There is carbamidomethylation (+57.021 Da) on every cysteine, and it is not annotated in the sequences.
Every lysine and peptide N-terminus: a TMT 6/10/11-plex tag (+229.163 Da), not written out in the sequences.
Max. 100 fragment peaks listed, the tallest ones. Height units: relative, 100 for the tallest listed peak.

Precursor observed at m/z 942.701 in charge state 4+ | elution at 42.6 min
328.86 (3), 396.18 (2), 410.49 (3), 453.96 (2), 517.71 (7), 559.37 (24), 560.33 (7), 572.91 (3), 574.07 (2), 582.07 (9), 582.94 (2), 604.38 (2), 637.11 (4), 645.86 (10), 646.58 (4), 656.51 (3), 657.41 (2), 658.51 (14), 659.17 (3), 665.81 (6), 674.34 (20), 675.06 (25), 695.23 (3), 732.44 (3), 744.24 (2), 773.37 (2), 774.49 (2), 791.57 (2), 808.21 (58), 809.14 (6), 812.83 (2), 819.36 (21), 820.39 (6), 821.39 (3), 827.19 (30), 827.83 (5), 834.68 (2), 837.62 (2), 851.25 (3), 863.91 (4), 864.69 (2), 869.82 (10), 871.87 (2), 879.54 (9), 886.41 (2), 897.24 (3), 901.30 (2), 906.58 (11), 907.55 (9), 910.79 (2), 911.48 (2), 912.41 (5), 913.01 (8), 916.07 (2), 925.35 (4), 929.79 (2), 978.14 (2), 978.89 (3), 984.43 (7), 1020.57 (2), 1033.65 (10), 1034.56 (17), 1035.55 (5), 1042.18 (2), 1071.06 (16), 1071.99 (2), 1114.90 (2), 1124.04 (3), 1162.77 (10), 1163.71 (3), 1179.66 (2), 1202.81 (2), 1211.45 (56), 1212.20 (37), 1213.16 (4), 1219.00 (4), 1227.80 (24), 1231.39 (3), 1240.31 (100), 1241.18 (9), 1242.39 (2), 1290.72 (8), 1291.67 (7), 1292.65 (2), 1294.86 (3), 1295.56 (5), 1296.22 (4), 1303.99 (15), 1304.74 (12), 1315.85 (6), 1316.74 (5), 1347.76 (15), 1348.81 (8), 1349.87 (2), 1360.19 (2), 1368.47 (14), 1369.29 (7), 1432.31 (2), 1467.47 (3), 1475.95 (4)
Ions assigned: y9 at 1033.65 | y12 +PGQ at 1315.85 | y12++ at 658.51 | y19++ at 1042.18 | y23++ at 1211.45 | y23+++ at 808.21 | y24+++ +G at 827.19 | y25++ +Q at 1303.99 | y25+++ at 869.82 | b4 at 559.37 | b5 +P at 656.51 | b7 +YS at 906.58 | b8 +Q at 1034.56 | b10 +QQ at 1290.72 | b11 +G at 1347.76 | b25++ at 1368.47 | y22++ or b9 at 1162.77 | b4 iso1 at 560.33 | b8 iso1 at 1035.55 | b10 iso1 at 1291.67 | y12 iso1 at 1316.74 | b11 iso1 at 1348.81
Suggested sequence: GGTNPYSQQQGPPSGPQQGHGYPGQPYGSQTPQR
Assignment confidence: strong, 90%
Modifications: only the fixed ones | Elemental formula: C159[13C]4H240N49[15N]O54 | Share of listed intensity explained: 40% | Cleavages seen: 10 of 33 | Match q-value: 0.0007 | Organism: Homo sapiens | Order taken from the database: G1-N4, Y6-S7, P12-G15, P16-Y22, P23-Q25, P26-R34

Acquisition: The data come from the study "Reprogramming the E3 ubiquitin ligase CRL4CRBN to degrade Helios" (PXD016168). The analysed material came from Homo sapiens. The study develops small-molecule molecular glues that reprogram the CRL4-CRBN E3 ligase to degrade the Treg transcription factor Helios. Global proteomics in Jurkat cells treated with DMSO (triplicate) or 1 µM of compound ALV1 or ALV2 for 4 hours assesses degradation selectivity, with all conditions multiplexed in one TMT 11-plex pool analysed as 24 fractions. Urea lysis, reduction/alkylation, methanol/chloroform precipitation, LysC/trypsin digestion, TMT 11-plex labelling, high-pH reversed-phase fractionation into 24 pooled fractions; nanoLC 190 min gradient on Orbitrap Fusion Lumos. Sample conditions: run type: fraction series; strain: Jurkat; material: cells; health: T-cell acute lymphoblastic leukemia cell line; time: 4 hours; tmt channels: vehicle (DMSO) x3, ALV1 1 µM, ALV2 1 µM; fraction: 18. Enzyme used for proteolysis: trypsin. Instrument used: Orbitrap Fusion Lumos. Fragmentation used: CID. Fragment tolerance: 0.5 m/z.